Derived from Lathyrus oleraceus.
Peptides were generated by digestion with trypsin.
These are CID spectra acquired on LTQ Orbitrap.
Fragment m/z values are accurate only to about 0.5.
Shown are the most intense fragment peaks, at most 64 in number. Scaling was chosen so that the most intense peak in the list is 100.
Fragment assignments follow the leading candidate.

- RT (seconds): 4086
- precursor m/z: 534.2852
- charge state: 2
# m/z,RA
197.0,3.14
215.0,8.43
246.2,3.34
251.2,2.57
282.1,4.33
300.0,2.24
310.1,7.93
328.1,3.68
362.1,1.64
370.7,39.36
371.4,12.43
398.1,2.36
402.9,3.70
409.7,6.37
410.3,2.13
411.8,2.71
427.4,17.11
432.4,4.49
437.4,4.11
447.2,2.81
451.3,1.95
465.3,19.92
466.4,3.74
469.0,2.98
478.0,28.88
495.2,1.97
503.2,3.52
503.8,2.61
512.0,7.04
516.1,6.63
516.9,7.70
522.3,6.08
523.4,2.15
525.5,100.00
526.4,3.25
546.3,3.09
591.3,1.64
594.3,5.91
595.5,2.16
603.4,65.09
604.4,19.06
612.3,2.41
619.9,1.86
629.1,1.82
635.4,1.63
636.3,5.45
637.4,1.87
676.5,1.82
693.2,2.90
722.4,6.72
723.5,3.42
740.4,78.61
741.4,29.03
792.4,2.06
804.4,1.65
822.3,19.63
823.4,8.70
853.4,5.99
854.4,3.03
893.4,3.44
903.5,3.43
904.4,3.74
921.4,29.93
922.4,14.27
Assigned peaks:
525.5 precursor-18(2+)
740.4 y6
603.4 y5
370.7 y6(2+)
921.4 b8
741.4 y6 isotope
478.0 y8(2+)
465.3 b4
822.3 b7
604.4 y5 isotope
427.4 y7(2+)
922.4 b8 isotope
823.4 b7 isotope
215.0 b2
310.1 b3-18
722.4 y6-18
522.3 b5
853.4 y7
636.3 b6
432.4 y3
904.4 b8-17
466.4 b4 isotope
328.1 b3
893.4 a8
903.5 b8-18
723.5 y6-18 isotope
246.2 y2
197.0 b2-18
546.3 y4
854.4 y7 isotope
447.2 b4-18
523.4 b5 isotope
637.4 b6 isotope
804.4 b7-18
Leading candidate: [Acetyl]-ATLHGNWVK
ID confidence: 99%
Also possible: none in contention
PTMs: acetylation on the N-terminus | Molecular formula: C49H74N14O13 | Calculated mass: 1066.5560 Da | Precursor error: -0.1 ppm | Backbone bonds with an ion: 8 of 8 | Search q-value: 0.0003 | Source protein: Nitrile-specifier protein 5 (KIW84_010205, A0A9D4YJB3) | Measured neutral mass: 1066.556 Da | Residues whose order the peaks leave open: none